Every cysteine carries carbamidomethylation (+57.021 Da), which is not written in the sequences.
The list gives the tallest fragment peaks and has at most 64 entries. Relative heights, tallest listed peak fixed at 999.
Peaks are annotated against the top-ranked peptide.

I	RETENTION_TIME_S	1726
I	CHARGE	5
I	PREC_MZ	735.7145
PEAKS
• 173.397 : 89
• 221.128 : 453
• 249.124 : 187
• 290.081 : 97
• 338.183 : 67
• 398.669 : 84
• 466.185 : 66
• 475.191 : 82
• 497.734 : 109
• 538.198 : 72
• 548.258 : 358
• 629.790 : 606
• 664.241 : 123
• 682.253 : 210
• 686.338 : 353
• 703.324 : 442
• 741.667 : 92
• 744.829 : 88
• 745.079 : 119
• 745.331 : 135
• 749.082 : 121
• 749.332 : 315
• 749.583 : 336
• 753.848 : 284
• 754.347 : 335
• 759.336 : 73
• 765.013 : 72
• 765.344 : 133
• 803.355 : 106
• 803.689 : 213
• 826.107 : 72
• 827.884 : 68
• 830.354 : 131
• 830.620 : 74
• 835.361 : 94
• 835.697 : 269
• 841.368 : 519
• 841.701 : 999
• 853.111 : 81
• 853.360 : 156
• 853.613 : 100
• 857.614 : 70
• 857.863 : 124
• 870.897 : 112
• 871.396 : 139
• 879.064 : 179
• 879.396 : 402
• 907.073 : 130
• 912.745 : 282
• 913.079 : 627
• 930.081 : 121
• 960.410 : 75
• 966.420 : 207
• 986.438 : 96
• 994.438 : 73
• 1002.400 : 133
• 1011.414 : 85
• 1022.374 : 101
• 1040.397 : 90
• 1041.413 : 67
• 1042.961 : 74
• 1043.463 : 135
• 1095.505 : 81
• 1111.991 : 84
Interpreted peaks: 221.128 a2, 249.124 b2, 290.081 int. CQ(deam), 338.183 y2, 497.734 y8 2+, 538.198 b4, 548.258 y9 2+, 629.790 y10 2+, 664.241 b6-H2O, 682.253 b6, 686.338 y5, 703.324 y11 2+, 741.667 y18 3+, 745.331 y12-NH3 2+, 753.848 y12 2+, 754.347 y12 2+ isotope, 765.344 y19 3+, 803.355 y20 3+, 803.689 y20 3+ isotope, 841.368 y21 3+, 841.701 y21 3+ isotope, 870.897 y14 2+, 871.396 y14 2+ isotope, 879.064 y22 3+, 879.396 y22 3+ isotope, 912.745 y23 3+, 913.079 y23 3+ isotope, 1002.400 b18-H2O 2+, 1022.374 b9-H2O, 1043.463 y17 2+, 1095.505 y9, 1111.991 y18 2+
Plausible peptides:
#1 TFCQ(deam)SGPCTINNAHN(deam)TESFTFYTGNHPHNYR (leaning, 75%)
#2 TFCQ(deam)SGPCTIN(deam)NAHNTESFTFYTGNHPHNYR (doubtful, 10%)
#3 TFCQ(deam)SGPCTINN(deam)AHNTESFTFYTGNHPHNYR (doubtful, 10%)
These differ only in where the modification sits.
Protein match: Uncharacterized protein (FEAC_24950, A0A0D8FU75)
Location: 163-193
Organism: Ferrimicrobium acidiphilum

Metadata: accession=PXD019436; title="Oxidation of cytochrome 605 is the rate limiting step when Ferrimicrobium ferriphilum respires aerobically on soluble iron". Organism(s): Ferrimicrobium acidiphilum DSM 19497. Conditions of this sample: run type: fraction series; strain: DSM 19497; material: cells; fraction: basic reverse phase fraction 10. The sample was digested using trypsin. The fragmentation method was HCD, and the measurements were made on Orbitrap Fusion.